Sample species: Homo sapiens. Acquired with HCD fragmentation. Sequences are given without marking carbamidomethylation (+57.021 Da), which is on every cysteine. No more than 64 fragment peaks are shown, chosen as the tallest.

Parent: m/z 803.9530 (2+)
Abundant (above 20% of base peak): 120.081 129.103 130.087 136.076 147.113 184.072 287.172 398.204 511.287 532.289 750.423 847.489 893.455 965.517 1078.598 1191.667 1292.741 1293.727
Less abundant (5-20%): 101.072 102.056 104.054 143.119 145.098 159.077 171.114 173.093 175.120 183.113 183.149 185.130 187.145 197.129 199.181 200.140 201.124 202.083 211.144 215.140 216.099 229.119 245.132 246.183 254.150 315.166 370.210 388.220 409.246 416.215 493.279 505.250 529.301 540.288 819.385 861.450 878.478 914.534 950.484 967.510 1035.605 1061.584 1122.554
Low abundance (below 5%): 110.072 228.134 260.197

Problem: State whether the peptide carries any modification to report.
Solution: No modifications to list.

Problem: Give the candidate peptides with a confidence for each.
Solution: GSGLTILSQPLMYVK
Est. probability: 99%

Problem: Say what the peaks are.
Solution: Q immonium at 101.072, M immonium at 104.054, y1-H2O at 129.103, y1-NH3 at 130.087, Y immonium at 136.076, internal GL-CO at 143.119, y1 at 147.113, internal GL at 171.114, internal LS-H2O at 183.113, internal PL-CO at 183.149, b3-H2O at 184.072, internal LT-CO at 187.145, internal LT-H2O at 197.129, internal LS at 201.124, b3 at 202.083, internal PL at 211.144, internal LT at 215.140, internal SQ at 216.099, internal LM at 245.132, y2 at 246.183, a4 at 287.172, b4 at 315.166, a5 at 388.220, b5-H2O at 398.204, y3 at 409.246, b5 at 416.215, internal PLMY at 505.250, b6-H2O at 511.287, b6 at 529.301, y4 at 540.288, y6 at 750.423, y7-NH3 at 861.450, y7 at 878.478, y8 at 965.517, y9-NH3 at 1061.584, y9 at 1078.598, y11 at 1292.741

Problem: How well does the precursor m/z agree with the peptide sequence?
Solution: m/z (calc) = 803.9473; error = +7.1 ppm.

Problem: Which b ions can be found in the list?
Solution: b3, b4, b5 and b6.

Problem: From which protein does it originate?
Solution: Mitochondrial carrier homolog 2 (MTCH2, Q9Y6C9), residues 11 to 25.

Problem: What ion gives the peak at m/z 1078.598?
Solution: The signal at m/z 1078.598 corresponds to y9, namely the last 9 residues (LSQPLMYVK), charge 1+.